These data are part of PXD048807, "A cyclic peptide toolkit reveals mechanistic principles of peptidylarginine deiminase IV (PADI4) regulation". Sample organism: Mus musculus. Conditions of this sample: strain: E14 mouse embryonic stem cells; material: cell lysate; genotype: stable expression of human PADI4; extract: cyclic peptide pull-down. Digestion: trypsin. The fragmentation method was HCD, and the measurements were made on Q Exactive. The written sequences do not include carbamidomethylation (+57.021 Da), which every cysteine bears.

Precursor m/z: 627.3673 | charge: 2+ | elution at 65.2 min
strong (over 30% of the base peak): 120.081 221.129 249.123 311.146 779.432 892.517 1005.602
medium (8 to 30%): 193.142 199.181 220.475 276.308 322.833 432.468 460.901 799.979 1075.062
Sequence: TFLLTYVLQR 0.75
Assigned peaks: y6+ 779.432, y7+ +L 892.517, y8+ +L 1005.602, b2+ +TF 249.123, a2+ 221.129, F immonium 120.081